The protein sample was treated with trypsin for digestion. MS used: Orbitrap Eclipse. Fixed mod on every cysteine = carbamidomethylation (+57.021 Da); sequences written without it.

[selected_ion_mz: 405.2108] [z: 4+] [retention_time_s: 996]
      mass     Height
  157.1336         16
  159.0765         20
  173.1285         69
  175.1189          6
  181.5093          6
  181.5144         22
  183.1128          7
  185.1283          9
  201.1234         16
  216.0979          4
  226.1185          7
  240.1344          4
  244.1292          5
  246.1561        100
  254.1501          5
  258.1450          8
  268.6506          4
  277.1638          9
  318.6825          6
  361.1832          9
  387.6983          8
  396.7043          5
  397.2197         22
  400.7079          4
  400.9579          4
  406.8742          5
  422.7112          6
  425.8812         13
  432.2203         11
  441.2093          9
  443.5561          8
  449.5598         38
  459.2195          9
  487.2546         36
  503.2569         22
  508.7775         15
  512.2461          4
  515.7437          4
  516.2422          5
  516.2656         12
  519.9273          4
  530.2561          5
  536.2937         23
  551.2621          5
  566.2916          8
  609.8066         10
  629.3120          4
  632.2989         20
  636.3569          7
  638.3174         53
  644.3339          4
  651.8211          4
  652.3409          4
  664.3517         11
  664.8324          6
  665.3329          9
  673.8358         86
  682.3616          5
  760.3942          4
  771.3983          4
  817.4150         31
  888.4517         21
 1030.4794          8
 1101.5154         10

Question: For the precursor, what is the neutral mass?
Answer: The neutral mass is 1616.814 Da, from (m/z − 1.00728) × 4.

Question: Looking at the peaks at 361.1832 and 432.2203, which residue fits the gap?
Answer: The distance between the peaks is 71.0371, which fits the residue mass of alanine (A), 71.0371.

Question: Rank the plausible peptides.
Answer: ASLAGSDKAGKEAADAR
Confidence: very strong, 99%

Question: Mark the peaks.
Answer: 157.1336: internal LA-CO; 159.0765: b2; 173.1285: internal SL-CO; 175.1189: y1; 183.1128: internal SL-H2O; 185.1283: internal LA; 201.1234: internal SL; 216.0979: internal AGS; 240.1344: internal KE-H2O; 244.1292: internal DK; 246.1561: y2; 254.1501: b3-H2O; 258.1450: internal KE; 361.1832: y3; 400.7079: prec-H2O++++; 400.9579: prec-NH3++++; 406.8742: y12+++; 425.8812: y13+++; 432.2203: y4; 449.5598: y14+++; 487.2546: b6; 503.2569: y5; 508.7775: y10++; 516.2656: y16+++; 566.2916: y11++; 609.8066: y12++; 629.3120: y13-H2O++; 632.2989: y6; 638.3174: y13++; 664.8324: y14-H2O++; 665.3329: y14-H2O++ iso1; 673.8358: y14++; 760.3942: y7; 817.4150: y8; 888.4517: y9

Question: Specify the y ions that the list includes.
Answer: y1, y2, y3, y4, y5, y6, y7, y8, y9, y10, y11, y12, y13, y14 and y16.

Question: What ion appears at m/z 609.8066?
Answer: The ion y12++ gives the peak at m/z 609.8066; it corresponds to the last 12 residues (SDKAGKEAADAR), charge 2+.

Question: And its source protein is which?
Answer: Uncharacterized protein (CHLRE_02g110050v5, A0A2K3E2Y2), residues 656 to 672.